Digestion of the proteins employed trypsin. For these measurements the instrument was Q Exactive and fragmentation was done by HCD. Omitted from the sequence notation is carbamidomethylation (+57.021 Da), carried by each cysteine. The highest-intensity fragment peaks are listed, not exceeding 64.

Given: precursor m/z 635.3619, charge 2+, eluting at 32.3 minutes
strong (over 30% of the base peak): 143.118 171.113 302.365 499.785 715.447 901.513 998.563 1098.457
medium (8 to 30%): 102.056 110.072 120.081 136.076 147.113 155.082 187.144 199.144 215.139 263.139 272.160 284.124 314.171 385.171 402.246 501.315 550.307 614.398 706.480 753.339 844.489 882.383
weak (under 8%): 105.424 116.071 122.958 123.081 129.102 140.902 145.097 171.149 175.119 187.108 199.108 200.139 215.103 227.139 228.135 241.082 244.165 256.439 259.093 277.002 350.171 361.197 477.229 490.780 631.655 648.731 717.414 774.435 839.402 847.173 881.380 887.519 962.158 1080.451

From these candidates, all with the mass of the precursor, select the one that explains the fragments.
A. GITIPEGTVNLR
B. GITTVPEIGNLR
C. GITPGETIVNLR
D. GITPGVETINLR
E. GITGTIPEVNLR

Answer: C

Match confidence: 0.99
Labelled peaks: y1 at 175.119, y3 at 402.246, y4 at 501.315, y5 at 614.398, y6 at 715.447, y7 at 844.489, y8 at 901.513, y9 at 998.563, y9++ at 499.785, y10++ at 550.307, b2 at 171.113, b3 at 272.160, y9-H2O++ at 490.780, a2 at 143.118, a3 at 244.165, internal-PG at 155.082, internal-IT-CO at 187.144, internal-TP at 199.108, internal-NL-CO at 200.139, internal-IT at 215.139, internal-NL at 228.135, internal-PGE at 284.124, internal-TPGE at 385.171, immonium E at 102.056